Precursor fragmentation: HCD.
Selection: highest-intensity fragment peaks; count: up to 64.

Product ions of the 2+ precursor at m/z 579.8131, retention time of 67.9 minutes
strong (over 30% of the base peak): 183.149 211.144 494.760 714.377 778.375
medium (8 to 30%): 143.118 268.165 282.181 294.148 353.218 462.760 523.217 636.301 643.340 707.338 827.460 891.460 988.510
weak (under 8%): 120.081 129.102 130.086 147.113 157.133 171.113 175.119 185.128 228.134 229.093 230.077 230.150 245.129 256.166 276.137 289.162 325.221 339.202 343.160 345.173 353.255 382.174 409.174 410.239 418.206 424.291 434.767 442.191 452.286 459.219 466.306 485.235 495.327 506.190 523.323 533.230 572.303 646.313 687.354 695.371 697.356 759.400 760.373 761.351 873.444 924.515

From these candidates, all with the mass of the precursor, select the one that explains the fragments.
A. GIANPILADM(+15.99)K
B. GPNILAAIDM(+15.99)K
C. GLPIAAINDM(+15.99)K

(C)

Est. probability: 99%
Fragment assignments: 183.149 (internal LP-CO); 778.375 (y7); 714.377 (y7-CH4SO); 211.144 (internal LP); 494.760 (y9²⁺); 143.118 (a2); 707.338 (y6); 294.148 (y2); 282.181 (internal PIA); 891.460 (y8); 523.217 (y4); 643.340 (y6-CH4SO); 636.301 (y5); 353.218 (internal PIAA); 462.760 (y9-CH4SO²⁺); 268.165 (b3); 988.510 (y9); 827.460 (y8-CH4SO); 924.515 (y9-CH4SO); 171.113 (b2); 459.219 (y4-CH4SO); 572.303 (y5-CH4SO); 129.102 (y1-H2O); 230.150 (y2-CH4SO); 409.174 (y3); 147.113 (y1); 424.291 (a5); 256.166 (internal IAA); 506.190 (y4-NH3); 466.306 (internal PIAAI); 185.128 (internal IA); 761.351 (y7-NH3); 873.444 (y8-H2O); 343.160 (internal IND); 276.137 (y2-H2O); 130.086 (y1-NH3); 157.133 (internal IA-CO); 523.323 (b6); 452.286 (b5); 230.077 (internal ND); 495.327 (a6); 228.134 (internal IN)